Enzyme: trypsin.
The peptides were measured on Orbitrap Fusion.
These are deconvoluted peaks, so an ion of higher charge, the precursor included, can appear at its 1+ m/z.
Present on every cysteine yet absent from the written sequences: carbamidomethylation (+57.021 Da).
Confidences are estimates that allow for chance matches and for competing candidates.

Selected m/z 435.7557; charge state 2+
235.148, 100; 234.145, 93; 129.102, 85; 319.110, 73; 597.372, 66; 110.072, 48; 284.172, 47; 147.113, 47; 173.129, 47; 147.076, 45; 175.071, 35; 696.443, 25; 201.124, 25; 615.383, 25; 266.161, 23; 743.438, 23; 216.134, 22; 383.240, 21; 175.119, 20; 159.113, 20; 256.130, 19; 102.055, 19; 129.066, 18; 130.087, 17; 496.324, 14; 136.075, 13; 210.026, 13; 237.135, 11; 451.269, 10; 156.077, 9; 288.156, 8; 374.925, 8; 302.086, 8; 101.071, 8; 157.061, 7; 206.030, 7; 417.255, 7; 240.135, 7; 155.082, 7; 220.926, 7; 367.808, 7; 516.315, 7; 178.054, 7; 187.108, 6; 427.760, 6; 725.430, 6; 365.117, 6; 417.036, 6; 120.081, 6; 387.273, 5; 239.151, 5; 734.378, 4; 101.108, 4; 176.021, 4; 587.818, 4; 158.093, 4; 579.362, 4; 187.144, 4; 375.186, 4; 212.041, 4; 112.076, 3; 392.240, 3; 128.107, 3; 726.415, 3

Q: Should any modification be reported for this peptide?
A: No, there is none to report.

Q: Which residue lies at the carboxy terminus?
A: K = lysine.

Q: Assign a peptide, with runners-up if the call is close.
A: SSVTLVHK
Confidence in the match: very high
Alternatives: -

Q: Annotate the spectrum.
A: 147.11 is y1 | 284.17 is y2 | 383.24 is y3 | 496.32 is y4 | 597.37 is y5 | 696.44 is y6 | 392.24 is y7^2+ | 175.07 is b2 | 375.19 is b4 | 129.10 is y1-H2O | 130.09 is y1-NH3 | 266.16 is y2-H2O | 579.36 is y5-H2O | 157.06 is b2-H2O | 256.13 is b3-H2O | 147.08 is a2 | 288.16 is int(SVT) | 451.27 is int(TLVH) | 101.11 is immonium K | 110.07 is immonium H

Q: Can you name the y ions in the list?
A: y1, y2, y3, y4, y5, y6 and y7.